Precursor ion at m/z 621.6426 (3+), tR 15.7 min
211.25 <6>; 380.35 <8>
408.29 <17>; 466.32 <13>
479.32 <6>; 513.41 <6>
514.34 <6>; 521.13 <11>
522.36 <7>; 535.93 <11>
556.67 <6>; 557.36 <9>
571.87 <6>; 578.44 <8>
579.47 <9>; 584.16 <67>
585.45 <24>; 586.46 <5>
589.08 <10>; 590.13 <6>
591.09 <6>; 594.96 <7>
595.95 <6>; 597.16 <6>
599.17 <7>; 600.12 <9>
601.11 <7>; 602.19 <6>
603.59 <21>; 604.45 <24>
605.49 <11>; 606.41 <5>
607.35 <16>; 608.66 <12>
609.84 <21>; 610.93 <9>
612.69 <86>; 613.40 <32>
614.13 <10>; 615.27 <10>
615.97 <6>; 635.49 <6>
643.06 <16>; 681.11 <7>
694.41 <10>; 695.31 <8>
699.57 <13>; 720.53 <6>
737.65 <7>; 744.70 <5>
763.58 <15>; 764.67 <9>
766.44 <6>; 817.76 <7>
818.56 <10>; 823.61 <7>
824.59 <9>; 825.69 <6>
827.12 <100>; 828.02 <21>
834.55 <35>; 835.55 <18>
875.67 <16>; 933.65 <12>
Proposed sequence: IPPKSEVSSDEDIQYR (confidence 99%)
Elemental formula: C80H127N21O30
Calculated mass: 1861.9058 Da
Intensity explained: 36%
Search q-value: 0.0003
Neutral mass: 1861.906 Da
Residues the ladder does not order: P3-V7, S8-D10, Y15-R16
Fragment assignments:
211.25 <6> "b2"; 380.35 <8> "unassigned"
408.29 <17> "a4"; 466.32 <13> "y3"
479.32 <6> "unassigned"; 513.41 <6> "unassigned"
514.34 <6> "unassigned"; 521.13 <11> "b10++"
522.36 <7> "unassigned"; 535.93 <11> "unassigned"
556.67 <6> "y9++"; 557.36 <9> "unassigned"
571.87 <6> "unassigned"; 578.44 <8> "unassigned"
579.47 <9> "y4"; 584.16 <67> "y15+++"
585.45 <24> "b11++"; 586.46 <5> "unassigned"
589.08 <10> "unassigned"; 590.13 <6> "unassigned"
591.09 <6> "unassigned"; 594.96 <7> "unassigned"
595.95 <6> "unassigned"; 597.16 <6> "unassigned"
599.17 <7> "unassigned"; 600.12 <9> "unassigned"
601.11 <7> "unassigned"; 602.19 <6> "unassigned"
603.59 <21> "unassigned"; 604.45 <24> "unassigned"
605.49 <11> "unassigned"; 606.41 <5> "unassigned"
607.35 <16> "unassigned"; 608.66 <12> "unassigned"
609.84 <21> "unassigned"; 610.93 <9> "unassigned"
612.69 <86> "unassigned"; 613.40 <32> "unassigned"
614.13 <10> "unassigned"; 615.27 <10> "unassigned"
615.97 <6> "unassigned"; 635.49 <6> "unassigned"
643.06 <16> "b12++"; 681.11 <7> "unassigned"
694.41 <10> "y5"; 695.31 <8> "unassigned"
699.57 <13> "b13++"; 720.53 <6> "unassigned"
737.65 <7> "unassigned"; 744.70 <5> "unassigned"
763.58 <15> "b14++"; 764.67 <9> "unassigned"
766.44 <6> "unassigned"; 817.76 <7> "unassigned"
818.56 <10> "unassigned"; 823.61 <7> "unassigned"
824.59 <9> "unassigned"; 825.69 <6> "unassigned"
827.12 <100> "y14++"; 828.02 <21> "unassigned"
834.55 <35> "unassigned"; 835.55 <18> "unassigned"
875.67 <16> "y15++"; 933.65 <12> "unassigned"

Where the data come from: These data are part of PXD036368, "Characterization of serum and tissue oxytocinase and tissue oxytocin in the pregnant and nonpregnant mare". The sample was obtained from Equus caballus. The proteins had been digested by trypsin. Data acquired on Orbitrap Fusion. Fragment tolerance: 0.5 m/z.